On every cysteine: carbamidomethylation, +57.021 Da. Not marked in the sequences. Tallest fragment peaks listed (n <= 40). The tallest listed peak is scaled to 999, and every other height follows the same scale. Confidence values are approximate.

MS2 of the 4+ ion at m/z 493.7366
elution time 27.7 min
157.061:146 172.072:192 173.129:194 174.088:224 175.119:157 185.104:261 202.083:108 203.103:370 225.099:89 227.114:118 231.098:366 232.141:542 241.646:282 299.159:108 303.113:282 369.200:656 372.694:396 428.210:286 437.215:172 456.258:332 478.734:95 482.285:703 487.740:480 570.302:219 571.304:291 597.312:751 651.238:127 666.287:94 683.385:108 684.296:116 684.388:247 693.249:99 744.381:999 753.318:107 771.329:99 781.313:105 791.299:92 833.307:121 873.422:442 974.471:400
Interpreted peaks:
175.119	y1 +R
232.141	y2 +G
369.200	y3 +H
185.104	y3(2+)
482.285	y4 +L
241.646	y4(2+)
597.312	y5 +D
299.159	y5(2+)
744.381	y6 +F
372.694	y6(2+)
873.422	y7 +E
437.215	y7(2+)
974.471	y8 +T
487.740	y8(2+)
202.083	b2 +NS
428.210	y7-H2O(2+)
478.734	y8-H2O(2+)
781.313	b8-NH3
174.088	a2
203.103	internal TE-CO
225.099	internal SH
231.098	internal TE
Peptide: NSSSHVDASLTEFDLHGR (near certain)
Modifications: none | Molecular formula: C82H126N26O31 | Cleavages seen: 9 of 17 | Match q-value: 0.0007 | Protein: Uncharacterized protein (NITINOP_1648, A0A0S4KS99) | Location: 99-116 | Organism: Candidatus Nitrospira

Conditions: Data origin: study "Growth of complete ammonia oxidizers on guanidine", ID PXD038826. The sample was taken from Candidatus Nitrospira inopinata. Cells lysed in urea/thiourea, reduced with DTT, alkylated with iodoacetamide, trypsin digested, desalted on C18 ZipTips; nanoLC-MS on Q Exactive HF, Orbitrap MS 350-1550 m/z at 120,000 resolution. Digestion of the proteins employed trypsin. The spectra come from Q Exactive HF, and fragmentation was by HCD.